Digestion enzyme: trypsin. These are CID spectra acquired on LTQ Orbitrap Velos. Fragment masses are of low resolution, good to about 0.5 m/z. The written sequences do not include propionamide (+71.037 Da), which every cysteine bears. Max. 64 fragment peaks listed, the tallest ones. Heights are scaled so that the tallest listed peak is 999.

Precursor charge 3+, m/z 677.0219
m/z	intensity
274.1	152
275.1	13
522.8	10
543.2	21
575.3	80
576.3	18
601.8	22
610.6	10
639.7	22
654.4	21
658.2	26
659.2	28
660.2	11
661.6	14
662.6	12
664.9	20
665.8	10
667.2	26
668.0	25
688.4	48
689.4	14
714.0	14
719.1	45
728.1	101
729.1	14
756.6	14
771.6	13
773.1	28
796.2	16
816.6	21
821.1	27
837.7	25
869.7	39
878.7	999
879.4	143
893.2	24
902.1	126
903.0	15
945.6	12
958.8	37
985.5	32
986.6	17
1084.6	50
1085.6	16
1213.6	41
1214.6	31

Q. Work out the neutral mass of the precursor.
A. 2028.044 Da, calculated as (m/z − 1.00728) × 3.

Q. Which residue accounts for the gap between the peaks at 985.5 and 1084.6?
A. The peaks are 99.1 apart, matching valine (V) with residue mass 99.1.

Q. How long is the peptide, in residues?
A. Residues: 17.

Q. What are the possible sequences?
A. ILEESRQEVEKLGEDVR
Certainty: 0.99

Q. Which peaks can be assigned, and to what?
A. y2 = 274.1, y5 = 575.3, y5 iso1 = 576.3, y6 = 688.4, y6 iso1 = 689.4, b12-H2O^2 = 719.1, b12^2 = 728.1, y13^2 = 773.1, y7 = 816.6, b14^2 = 821.1, y14^2 = 837.7, b15^2 = 878.7, y15^2 = 902.1, y8 = 945.6, y16^2 = 958.8, b8 = 985.5, b8 iso1 = 986.6, b9 = 1084.6, b9 iso1 = 1085.6, b10 = 1213.6, b10 iso1 = 1214.6